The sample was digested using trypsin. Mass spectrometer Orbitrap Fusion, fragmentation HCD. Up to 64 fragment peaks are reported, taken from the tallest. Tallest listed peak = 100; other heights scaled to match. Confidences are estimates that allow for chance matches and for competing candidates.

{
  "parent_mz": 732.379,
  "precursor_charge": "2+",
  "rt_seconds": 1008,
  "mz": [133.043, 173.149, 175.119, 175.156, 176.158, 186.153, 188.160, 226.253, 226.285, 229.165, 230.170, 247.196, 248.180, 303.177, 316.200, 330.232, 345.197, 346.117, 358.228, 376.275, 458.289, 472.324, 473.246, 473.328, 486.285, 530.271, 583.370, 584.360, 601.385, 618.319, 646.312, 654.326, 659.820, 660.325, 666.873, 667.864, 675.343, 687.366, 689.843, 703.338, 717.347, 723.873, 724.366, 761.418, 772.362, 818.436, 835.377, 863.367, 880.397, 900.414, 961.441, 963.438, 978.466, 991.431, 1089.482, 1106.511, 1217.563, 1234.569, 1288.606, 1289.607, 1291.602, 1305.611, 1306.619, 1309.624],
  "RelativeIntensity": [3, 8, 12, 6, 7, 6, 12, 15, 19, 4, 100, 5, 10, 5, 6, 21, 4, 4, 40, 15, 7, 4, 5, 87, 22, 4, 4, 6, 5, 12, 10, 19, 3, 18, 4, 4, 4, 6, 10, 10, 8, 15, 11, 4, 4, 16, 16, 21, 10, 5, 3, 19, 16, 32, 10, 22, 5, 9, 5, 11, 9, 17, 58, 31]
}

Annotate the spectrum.
| m/z | ion |
|---|---|
| 376.28 | y(1) |
| 473.33 | y(2) |
| 601.39 | y(3) |
| 761.42 | y(4) |
| 818.44 | y(5) |
| 978.47 | y(6) |
| 358.23 | b(1) |
| 486.29 | b(2) |
| 646.31 | b(3) |
| 703.34 | b(4) |
| 863.37 | b(5) |
| 991.43 | b(6) |
| 584.36 | y(3)-NH3 |
| 961.44 | y(6)-NH3 |
| 330.23 | a(1) |
| 458.29 | a(2) |
| 618.32 | a(3) |
| 675.34 | a(4) |
| 835.38 | a(5) |
| 346.12 | int QC(+57.02)G |
| 133.04 | Imm-C(cam) |
| 230.17 | tag ion |

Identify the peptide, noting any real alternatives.
1) (+229.16)-QQC(+57.02)GC(+57.02)QPK(+229.16) (prob. 0.99)

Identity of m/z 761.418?
Assignment for m/z 761.418: y(4), i.e. the last 4 residues (CQPK), charge 1+.

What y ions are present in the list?
y1, y2, y3, y4, y5 and y6.

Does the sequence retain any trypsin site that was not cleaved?
Zero missed sites.